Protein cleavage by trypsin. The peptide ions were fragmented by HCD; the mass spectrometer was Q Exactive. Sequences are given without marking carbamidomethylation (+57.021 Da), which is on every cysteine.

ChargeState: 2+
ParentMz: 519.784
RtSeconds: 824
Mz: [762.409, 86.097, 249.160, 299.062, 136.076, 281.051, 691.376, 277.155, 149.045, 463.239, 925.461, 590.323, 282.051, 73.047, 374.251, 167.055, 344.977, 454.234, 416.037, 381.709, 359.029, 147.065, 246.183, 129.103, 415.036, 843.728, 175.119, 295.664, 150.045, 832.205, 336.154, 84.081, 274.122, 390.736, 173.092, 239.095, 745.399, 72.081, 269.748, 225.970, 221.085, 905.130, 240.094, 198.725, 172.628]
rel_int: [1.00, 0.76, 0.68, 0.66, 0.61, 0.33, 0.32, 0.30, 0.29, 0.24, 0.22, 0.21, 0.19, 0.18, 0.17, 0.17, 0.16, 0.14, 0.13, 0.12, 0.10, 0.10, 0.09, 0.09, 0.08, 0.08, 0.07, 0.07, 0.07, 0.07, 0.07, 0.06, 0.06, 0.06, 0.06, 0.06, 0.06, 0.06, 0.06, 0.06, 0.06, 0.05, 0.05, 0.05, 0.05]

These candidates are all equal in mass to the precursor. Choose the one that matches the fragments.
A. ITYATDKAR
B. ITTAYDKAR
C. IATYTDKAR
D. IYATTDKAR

D
Totals of matched b and y ions: 6 for A, 4 for B, 6 for C and 10 for D.

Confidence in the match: 0.99
Fragment matches: 175.119: y1+ | 374.251: y3+ | 590.323: y5+ | 295.664: y5++ | 691.376: y6+ | 762.409: y7+ | 381.709: y7++ | 925.461: y8+ | 463.239: y8++ | 277.155: b2+ | 454.234: y8-H2O++ | 249.160: a2+ | 173.092: internal-AT | 336.154: internal-YAT | 84.081: K-NH3 immonium | 86.097: L/I immonium | 136.076: Y immonium